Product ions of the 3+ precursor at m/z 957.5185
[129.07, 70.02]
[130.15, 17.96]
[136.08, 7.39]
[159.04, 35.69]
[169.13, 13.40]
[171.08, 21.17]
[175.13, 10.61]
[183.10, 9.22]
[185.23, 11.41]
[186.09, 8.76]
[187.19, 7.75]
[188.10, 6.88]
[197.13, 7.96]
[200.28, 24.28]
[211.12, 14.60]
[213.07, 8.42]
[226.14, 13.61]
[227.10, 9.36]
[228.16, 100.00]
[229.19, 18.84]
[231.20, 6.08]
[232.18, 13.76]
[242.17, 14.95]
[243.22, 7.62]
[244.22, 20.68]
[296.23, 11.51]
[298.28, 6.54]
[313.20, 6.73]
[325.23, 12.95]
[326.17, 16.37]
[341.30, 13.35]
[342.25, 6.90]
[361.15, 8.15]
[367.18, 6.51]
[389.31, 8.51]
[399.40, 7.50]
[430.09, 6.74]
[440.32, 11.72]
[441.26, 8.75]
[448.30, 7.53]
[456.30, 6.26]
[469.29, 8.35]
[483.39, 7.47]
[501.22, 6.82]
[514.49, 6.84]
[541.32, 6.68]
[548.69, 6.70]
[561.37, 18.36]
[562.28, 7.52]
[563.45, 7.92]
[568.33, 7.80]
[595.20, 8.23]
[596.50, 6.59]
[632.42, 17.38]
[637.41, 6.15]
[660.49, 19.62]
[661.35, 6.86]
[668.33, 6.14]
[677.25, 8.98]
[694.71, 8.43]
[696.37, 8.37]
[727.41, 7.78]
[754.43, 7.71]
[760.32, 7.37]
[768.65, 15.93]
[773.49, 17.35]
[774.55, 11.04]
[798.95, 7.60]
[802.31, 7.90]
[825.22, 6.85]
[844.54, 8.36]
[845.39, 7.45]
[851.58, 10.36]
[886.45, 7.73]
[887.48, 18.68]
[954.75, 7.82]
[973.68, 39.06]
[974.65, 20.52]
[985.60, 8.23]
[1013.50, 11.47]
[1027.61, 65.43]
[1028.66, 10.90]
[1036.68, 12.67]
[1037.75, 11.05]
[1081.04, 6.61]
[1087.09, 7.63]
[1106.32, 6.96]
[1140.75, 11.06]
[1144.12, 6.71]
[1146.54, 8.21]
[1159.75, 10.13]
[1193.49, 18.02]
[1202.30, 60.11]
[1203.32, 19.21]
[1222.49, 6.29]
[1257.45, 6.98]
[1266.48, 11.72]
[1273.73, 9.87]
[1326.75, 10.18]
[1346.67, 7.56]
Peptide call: INIKPQVDQWIFDDGKSIIVLSEGR
Assignment confidence: confident, 99%
Competing matches: -
Elemental formula: C130H208N34O39
Theoretical neutral mass: 2869.5338 Da
Mass error: -0.0 ppm
Cleavages seen: 16 of 24
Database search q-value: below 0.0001
Source protein: Adenosylhomocysteinase (ahcY, A4ZHR8)
Protein positions: 372-396
Peak labels: 159.04 (immonium W), 175.13 (y1), 200.28 (a2), 211.12 (b2-NH3), 228.16 (b2), 232.18 (y2), 313.20 (a3), 341.30 (b3), 361.15 (y3), 448.30 (y4), 469.29 (b4), 561.37 (y5), 562.28 (y5 13C), 637.41 (y12(2+)), 660.49 (y6), 661.35 (y6 13C), 768.65 (y14(2+)), 773.49 (y7), 774.55 (y7 13C), 825.22 (y15(2+)), 886.45 (y8), 973.68 (y9), 974.65 (y9 13C), 1036.68 (b9), 1106.32 (b19(2+)), 1140.75 (y11-H2O), 1144.12 (y20-H2O(2+)), 1273.73 (y12)

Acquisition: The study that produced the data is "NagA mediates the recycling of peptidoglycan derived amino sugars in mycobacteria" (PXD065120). The analysed material came from Mycolicibacterium smegmatis. Sample conditions: material: whole cells; medium: Middlebrook 7H9; time: mid-exponential phase (OD600 0.8); genotype: wild type. Enzyme used for proteolysis: trypsin. MS/MS acquired on Orbitrap Fusion. Low-resolution MS/MS; allow 0.5 m/z on fragment masses.